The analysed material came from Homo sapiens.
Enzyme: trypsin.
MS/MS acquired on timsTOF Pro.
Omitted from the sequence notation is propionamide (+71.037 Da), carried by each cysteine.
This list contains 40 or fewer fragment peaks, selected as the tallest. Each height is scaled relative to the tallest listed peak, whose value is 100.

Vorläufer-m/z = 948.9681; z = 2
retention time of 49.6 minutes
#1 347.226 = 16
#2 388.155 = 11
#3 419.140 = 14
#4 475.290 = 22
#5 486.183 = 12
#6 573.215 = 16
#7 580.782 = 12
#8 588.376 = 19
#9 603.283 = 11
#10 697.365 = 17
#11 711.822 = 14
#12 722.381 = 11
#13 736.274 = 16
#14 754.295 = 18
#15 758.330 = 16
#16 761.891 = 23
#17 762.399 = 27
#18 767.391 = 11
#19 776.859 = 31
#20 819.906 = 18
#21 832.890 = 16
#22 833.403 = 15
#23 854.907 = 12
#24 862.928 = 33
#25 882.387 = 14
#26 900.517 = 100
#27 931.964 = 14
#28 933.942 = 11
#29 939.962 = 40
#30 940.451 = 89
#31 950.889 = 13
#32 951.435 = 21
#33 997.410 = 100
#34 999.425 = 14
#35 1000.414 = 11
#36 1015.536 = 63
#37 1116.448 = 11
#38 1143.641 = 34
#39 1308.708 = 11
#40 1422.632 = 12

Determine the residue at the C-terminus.
Lysine (K).

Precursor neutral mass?
By the relation M = (m/z − 1.00728) × 2, M is 1895.922 Da.

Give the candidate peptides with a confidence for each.
TASDESYKDPTNIQLSK
Estimated confidence: almost certain, 99%
Alternative assignments: -

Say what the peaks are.
y3 at 347.226, y4 at 475.290, y5 at 588.376, y8 at 900.517, y9 at 1015.536, y10 at 1143.641, y12++ at 697.365, y13++ at 761.891, y15++ at 862.928, b7 at 754.295, b8 at 882.387, b9 at 997.410, b13 at 1422.632, b13++ at 711.822, b5-H2O at 486.183, b6-H2O at 573.215, b7-H2O at 736.274, precursor-H2O++ at 939.962, precursor-NH3++ at 940.451, internal SDES at 419.140, y13++ iso1 at 762.399

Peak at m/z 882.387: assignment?
At m/z 882.387: b8, corresponding to the first 8 residues (TASDESYK), charge 1+.

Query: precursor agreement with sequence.
Computed m/z 948.9629, giving +5.5 ppm error.

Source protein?
Isoform 2 of Spectrin alpha chain, non-erythrocytic 1 (SPTAN1, Q13813-2), residues 1573 to 1589.